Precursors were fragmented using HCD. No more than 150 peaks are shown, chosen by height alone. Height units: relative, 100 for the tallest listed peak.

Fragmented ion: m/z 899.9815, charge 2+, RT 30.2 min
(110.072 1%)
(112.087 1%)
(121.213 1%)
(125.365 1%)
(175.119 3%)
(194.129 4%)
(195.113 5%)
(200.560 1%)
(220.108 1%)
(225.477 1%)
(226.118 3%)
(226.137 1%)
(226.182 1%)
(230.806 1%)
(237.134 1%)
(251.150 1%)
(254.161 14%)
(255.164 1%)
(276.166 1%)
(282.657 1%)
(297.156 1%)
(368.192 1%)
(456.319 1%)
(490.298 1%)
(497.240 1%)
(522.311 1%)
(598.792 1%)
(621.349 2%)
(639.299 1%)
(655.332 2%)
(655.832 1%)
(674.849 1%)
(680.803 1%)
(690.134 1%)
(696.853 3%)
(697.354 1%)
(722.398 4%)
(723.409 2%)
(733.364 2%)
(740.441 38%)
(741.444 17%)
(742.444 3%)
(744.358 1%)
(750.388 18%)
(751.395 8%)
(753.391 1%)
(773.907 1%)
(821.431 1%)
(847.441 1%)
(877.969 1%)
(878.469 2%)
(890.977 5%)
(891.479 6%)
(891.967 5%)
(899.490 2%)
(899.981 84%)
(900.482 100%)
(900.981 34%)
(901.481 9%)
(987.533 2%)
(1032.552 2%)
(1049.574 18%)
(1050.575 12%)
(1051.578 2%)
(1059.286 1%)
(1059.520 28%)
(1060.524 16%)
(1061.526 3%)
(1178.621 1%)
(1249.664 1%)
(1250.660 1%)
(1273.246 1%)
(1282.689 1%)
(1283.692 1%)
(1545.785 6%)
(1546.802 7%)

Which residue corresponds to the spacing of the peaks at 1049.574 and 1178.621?
The separation is 129.047, consistent with glutamate (E) at residue mass 129.043.

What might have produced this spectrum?
  PRPQAAEPPDHLTITR, 0.99

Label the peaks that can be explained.
110.072 [imm H] | 112.087 [imm R-NH3] | 175.119 [y1] | 195.113 [int PP] | 226.118 [int PQ] | 237.134 [b2-NH3] | 251.150 [int HL] | 254.161 [b2] | 255.164 [b2 isotope] | 276.166 [y2] | 297.156 [int PQA] | 368.192 [int PQAA] | 490.298 [y4] | 598.792 [b11++] | 621.349 [b6] | 655.332 [b12++] | 655.832 [b12++ isotope] | 696.853 [b13-H2O++] | 697.354 [b13-H2O++ isotope] | 722.398 [a7] | 733.364 [b7-NH3] | 740.441 [y6] | 741.444 [y6 isotope] | 742.444 [y6 2nd isotope] | 750.388 [b7] | 751.395 [b7 isotope] | 753.391 [b14-H2O++] | 847.441 [b8] | 890.977 [prec-H2O++] | 891.479 [prec-H2O++ isotope] | 899.981 [prec++] | 900.482 [prec++ isotope] | 900.981 [prec++ 2nd isotope] | 901.481 [prec++ 3rd isotope] | 1032.552 [y9-NH3] | 1049.574 [y9] | 1050.575 [y9 isotope] | 1051.578 [y9 2nd isotope] | 1059.520 [b10] | 1060.524 [b10 isotope] | 1061.526 [b10 2nd isotope] | 1178.621 [y10] | 1545.785 [y14] | 1546.802 [y14 isotope]